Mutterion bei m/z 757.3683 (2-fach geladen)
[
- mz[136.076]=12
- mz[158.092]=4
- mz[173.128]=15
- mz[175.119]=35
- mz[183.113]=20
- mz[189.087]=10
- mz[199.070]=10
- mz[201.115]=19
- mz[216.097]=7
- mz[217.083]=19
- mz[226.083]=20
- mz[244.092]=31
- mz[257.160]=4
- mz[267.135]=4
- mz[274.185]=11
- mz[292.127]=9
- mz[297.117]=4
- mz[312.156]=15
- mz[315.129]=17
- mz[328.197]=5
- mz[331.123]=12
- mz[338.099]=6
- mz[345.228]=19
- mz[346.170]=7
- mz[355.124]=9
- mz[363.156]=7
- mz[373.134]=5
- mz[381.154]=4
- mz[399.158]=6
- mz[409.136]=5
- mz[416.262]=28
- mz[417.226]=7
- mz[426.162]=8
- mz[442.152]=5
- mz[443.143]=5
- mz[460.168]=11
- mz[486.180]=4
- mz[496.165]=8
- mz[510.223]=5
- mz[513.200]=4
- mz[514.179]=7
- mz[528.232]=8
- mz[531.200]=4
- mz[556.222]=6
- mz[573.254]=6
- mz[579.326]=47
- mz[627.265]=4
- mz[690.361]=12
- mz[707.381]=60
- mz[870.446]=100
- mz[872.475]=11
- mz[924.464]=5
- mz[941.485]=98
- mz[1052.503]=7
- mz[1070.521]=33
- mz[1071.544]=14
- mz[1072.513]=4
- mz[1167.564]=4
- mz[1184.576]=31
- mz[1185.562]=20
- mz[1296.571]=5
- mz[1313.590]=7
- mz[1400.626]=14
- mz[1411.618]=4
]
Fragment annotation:
y1	175.119
y2	274.185
y3	345.228
y4	416.262
y5	579.326
y6	707.381
y7	870.446
y8	941.485
y9	1070.521
y10	1184.576
y11	1313.590
y12	1400.626
b5	573.254
y1-NH3	158.092
y2-NH3	257.160
y3-NH3	328.197
y6-NH3	690.361
y8-NH3	924.464
y9-H2O	1052.503
y10-NH3	1167.564
y11-NH3	1296.571
b2-H2O	183.113
b3-H2O	312.156
b5-NH3	556.222
b6-NH3	627.265
a2	173.128
int. SE-CO	189.087
int. SE-H2O	199.070
int. EN-CO	216.097
int. SE	217.083
int. EN-H2O	226.083
int. EN	244.092
int. YQ	292.127
int. NEA-H2O	297.117
int. NEA	315.129
int. SEN	331.123
int. ENE-H2O	355.124
int. ENE	373.134
int. SENE	460.168
immonium Y	136.076
Candidates:
  ISENEAYQYAAVR	almost certain
Modifications: none
Error: +0.8 ppm
Explained intensity: 81%
Neutral mass: 1512.722 Da

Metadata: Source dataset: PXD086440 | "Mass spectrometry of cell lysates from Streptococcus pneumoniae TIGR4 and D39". Organisms in this study: Streptococcus pneumoniae TIGR4 and Streptococcus pneumoniae D39. Experimental condition: strain: TIGR4; genotype: wild type; material: cell lysate; extract: size-exclusion fractions 4-5, >10 kDa, SDS-PAGE band. enzyme=trypsin. Acquisition was done on Q Exactive HF.